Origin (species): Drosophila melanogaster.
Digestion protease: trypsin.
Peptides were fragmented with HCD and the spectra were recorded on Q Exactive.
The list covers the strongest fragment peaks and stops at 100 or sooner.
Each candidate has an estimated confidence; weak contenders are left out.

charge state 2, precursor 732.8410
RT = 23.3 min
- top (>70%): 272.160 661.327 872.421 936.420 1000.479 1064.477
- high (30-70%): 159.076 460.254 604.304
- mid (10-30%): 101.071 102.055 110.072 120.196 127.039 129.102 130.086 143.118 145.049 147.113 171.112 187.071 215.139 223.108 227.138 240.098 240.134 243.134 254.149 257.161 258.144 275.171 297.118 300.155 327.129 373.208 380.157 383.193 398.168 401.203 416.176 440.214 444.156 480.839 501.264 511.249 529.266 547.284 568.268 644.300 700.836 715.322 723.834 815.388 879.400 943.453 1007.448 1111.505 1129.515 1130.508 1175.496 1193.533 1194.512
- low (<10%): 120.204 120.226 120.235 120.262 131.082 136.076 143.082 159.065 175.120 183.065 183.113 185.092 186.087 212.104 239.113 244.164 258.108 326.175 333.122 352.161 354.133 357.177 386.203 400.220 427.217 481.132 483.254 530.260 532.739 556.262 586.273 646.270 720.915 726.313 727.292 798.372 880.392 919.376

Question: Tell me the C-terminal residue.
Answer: Lysine, K.

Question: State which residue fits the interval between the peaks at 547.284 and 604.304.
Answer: The gap amounts to 57.020; the matching residue is glycine (G) at residue mass 57.021.

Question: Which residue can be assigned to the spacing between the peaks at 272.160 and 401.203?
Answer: They sit 129.043 apart, and that matches glutamate (E) (residue mass 129.043).

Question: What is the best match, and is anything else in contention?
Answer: TGLEGAGM(+15.99)AGGSGQQK
P(correct): 99%

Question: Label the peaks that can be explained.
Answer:
ion	m/z
y_1	147.113
y_2	275.171
y_4	460.254
y_5	547.284
y_6	604.304
y_7	661.327
y_9	879.400
y_10	936.420
y_11	1007.448
y_12	1064.477
y_12^2	532.739
b_2	159.076
b_3	272.160
b_4	401.203
b_6	529.266
y_1-H2O	129.102
y_1-NH3	130.086
y_2-H2O	257.161
y_2-NH3	258.144
y_3-NH3	386.203
y_5-NH3	530.260
y_7-NH3	644.300
y_10-CH4SO	872.421
y_11-CH4SO	943.453
y_12-CH4SO	1000.479
y_13-CH4SO	1129.515
b_3-H2O	254.149
b_4-H2O	383.193
b_5-H2O	440.214
b_6-H2O	511.249
b_7-H2O	568.268
a_2	131.082
a_3	244.164
a_4	373.208
a_6	501.264
p-CH4SO^2	700.836
p-H2O^2	723.834
internal GL-CO	143.118
internal GL	171.112
internal GQ	186.087
internal EG	187.071
internal LE-CO	215.139
internal EGA-H2O	240.098
internal LE	243.134
internal EGA	258.108
internal GLE	300.155
internal GAGM(+15.99)	333.122
internal GLEG	357.177
imm. Q	101.071
imm. E	102.055

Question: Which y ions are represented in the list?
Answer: y1, y2, y4, y5, y6, y7, y9, y10, y11 and y12.

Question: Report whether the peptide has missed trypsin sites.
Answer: No missed sites.

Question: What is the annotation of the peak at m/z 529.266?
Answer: m/z 529.266 represents b_6, namely the first 6 residues (TGLEGA), charge 1+.